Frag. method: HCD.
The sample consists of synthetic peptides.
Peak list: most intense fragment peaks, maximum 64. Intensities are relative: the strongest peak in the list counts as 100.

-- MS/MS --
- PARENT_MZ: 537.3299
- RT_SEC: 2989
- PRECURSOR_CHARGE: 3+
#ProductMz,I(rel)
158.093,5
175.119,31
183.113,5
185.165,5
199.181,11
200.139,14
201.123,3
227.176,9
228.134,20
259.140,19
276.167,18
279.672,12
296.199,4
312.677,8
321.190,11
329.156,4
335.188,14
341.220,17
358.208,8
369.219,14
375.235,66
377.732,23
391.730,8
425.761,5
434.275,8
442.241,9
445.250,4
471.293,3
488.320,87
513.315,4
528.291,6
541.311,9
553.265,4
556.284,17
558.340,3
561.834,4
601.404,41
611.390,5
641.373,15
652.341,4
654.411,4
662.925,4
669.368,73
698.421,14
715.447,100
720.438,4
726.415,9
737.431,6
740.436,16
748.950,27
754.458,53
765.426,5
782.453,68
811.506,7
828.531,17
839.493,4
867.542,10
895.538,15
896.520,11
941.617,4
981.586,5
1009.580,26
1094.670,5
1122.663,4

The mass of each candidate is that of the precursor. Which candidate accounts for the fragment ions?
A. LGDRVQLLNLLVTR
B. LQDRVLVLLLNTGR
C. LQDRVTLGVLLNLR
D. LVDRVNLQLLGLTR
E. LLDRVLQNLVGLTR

A, sequence LGDRVQLLNLLVTR.

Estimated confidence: 0.99
Assignments:
ion	m/z
y1-NH3+	158.093
y1+	175.119
internal-VT-H2O	183.113
internal-LL-CO	199.181
internal-VQ-CO	200.139
internal-VT	201.123
internal-LL	227.176
internal-VQ	228.134
y2-NH3+	259.140
y2+	276.167
internal-GDR	329.156
b6++	335.188
internal-VQL	341.220
y3-NH3+	358.208
y3+	375.235
b7++	391.730
b4+	442.241
y4-NH3+	471.293
y4+	488.320
a5+	513.315
b5+	541.311
b10++	561.834
y5+	601.404
a6+	641.373
b6-NH3+	652.341
y11-NH3++	654.411
y11++	662.925
b6+	669.368
y6-NH3+	698.421
y6+	715.447
y12++	720.438
y13-NH3++	740.436
y13++	748.950
a7+	754.458
b7-NH3+	765.426
b7+	782.453
y7-NH3+	811.506
y7+	828.531
a8+	867.542
b8+	895.538
y8+	941.617
a9+	981.586
b9+	1009.580
a10+	1094.670
b10+	1122.663